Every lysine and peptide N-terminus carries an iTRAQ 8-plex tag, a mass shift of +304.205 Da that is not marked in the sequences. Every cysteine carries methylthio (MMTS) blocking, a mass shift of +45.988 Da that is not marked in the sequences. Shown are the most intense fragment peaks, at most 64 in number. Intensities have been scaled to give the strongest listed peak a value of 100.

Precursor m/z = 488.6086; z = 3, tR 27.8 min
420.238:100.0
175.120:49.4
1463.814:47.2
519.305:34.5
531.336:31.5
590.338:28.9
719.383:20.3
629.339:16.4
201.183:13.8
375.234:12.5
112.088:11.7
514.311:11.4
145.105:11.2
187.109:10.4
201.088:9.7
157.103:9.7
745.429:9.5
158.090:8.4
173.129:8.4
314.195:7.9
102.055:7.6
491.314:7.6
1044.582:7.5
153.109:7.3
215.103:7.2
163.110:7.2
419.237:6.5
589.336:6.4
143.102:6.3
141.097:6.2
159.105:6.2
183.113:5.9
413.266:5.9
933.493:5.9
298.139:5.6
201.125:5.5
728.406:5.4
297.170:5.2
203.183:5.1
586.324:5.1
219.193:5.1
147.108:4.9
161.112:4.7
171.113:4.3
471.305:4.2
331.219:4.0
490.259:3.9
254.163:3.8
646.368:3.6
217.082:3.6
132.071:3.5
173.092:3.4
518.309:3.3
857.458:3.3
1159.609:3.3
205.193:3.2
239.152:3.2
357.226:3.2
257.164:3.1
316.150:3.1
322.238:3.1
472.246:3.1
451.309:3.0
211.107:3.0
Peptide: DVAEVDTVRR (prob. 0.99)
Modified residues: only the fixed ones
Elemental formula: C54[13C]7H106N19[15N]O21
Calculated monoisotopic mass: 1462.8047 Da
Precursor mass error: -0.5 ppm
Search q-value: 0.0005
Protein's organism: Homo sapiens
Measured neutral mass: 1462.804 Da
Order not shown by the fragments: T7-V8
Assignments:
  175.120 y1
  331.219 y2
  531.336 y4
  646.368 y5
  745.429 y6
  1044.582 y9
  420.238 b1
  519.305 b2
  590.338 b3
  719.383 b4
  933.493 b6
  158.090 y1-NH3
  314.195 y2-NH3
  413.266 y3-NH3
  514.311 y4-NH3
  257.164 y4-H2O++
  629.339 y5-NH3
  728.406 y6-NH3
  857.458 y7-NH3
  491.314 a2
  1463.814 parent
  171.113 int. VA
  173.092 int. AE-CO
  201.088 int. AE
  215.103 int. VD
  217.082 int. DT
  298.139 int. VDT-H2O
  316.150 int. VDT
  102.055 E immonium
  112.088 R-NH3 immonium

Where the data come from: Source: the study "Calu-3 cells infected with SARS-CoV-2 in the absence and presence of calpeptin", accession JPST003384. Sample origin: Homo sapiens. Experimental condition: strain: Calu-3; material: cells. The sample was digested using trypsin. Recorded on TripleTOF 5600.